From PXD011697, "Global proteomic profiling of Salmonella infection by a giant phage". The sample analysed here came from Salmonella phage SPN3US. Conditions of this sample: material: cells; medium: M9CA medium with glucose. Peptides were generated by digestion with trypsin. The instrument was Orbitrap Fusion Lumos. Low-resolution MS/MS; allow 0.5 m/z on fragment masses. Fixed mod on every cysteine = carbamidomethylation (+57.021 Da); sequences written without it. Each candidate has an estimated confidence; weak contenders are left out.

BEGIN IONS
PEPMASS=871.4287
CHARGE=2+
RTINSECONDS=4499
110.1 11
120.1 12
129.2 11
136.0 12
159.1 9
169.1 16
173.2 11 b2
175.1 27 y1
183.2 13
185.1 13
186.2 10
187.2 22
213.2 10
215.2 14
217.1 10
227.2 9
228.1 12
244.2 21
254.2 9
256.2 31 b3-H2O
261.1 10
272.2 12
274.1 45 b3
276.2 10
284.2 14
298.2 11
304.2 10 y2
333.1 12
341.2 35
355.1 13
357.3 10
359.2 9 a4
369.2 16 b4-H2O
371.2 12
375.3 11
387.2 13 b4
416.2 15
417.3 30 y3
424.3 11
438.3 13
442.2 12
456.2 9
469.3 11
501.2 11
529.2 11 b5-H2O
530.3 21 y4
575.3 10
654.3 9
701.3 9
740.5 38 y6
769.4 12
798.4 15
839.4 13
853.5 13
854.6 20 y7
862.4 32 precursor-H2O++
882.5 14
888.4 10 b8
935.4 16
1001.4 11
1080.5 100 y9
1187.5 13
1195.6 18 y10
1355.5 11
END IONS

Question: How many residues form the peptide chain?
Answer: The peptide is 15 residues long.

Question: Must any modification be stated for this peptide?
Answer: No, none to report.

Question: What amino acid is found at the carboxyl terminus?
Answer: Arginine (R)

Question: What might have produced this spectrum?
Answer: GDTLCDPENPIILER 0.99

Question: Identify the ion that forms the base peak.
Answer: The identity of the m/z 1080.5 peak is y9: the last 9 residues (PENPIILER), charge 1+.